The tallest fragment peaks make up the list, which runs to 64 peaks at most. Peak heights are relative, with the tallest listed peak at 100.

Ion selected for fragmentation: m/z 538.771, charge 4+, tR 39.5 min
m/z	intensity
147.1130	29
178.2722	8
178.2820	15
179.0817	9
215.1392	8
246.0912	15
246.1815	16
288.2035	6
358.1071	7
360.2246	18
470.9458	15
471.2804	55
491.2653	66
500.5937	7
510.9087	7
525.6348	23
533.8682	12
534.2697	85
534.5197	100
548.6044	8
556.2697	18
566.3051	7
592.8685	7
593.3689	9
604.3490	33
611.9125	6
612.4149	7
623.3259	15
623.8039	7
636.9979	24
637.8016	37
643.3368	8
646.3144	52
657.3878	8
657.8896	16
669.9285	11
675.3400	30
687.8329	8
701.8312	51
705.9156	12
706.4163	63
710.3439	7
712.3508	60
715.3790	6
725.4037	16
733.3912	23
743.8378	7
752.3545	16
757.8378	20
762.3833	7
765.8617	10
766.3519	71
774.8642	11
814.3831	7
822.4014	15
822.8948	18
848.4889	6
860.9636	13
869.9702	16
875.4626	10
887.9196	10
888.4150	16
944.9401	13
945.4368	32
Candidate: QDMARQLREYQELMNVK [almost certain]
Chemical formula: C90H150N28O29S2
Calculated monoisotopic mass: 2151.0565 Da
Explained intensity: 60%
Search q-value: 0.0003
Residues the ladder does not order: M3-Y10
Peak assignments: y1 (147.1130) | internal-MN (246.0912) | y2 (246.1815) | b3-NH3 (358.1071) | y3 (360.2246) | y4 (491.2653) | p-H2O++++ (534.2697) | p-NH3++++ (534.5197) | b9-NH3++ (556.2697) | y5 (604.3490) | y15+++ (636.9979) | b10-NH3++ (637.8016) | b10++ (646.3144) | y16+++ (675.3400) | b11-NH3++ (701.8312) | b11++ (710.3439) | y6-H2O (715.3790) | y6 (733.3912) | b12-H2O++ (765.8617) | b12-NH3++ (766.3519) | b12++ (774.8642) | b13-H2O++ (822.4014) | b13-NH3++ (822.8948) | b14-H2O++ (887.9196) | b14-NH3++ (888.4150) | b15-H2O++ (944.9401) | b15-NH3++ (945.4368)

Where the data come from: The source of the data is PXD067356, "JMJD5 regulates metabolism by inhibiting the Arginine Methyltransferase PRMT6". Species in the dataset: Homo sapiens and Mus musculus. Sample conditions: genotype: JMJD5 wild type. The digestion used trypsin. Instrument and fragmentation method: Orbitrap Fusion Lumos, HCD.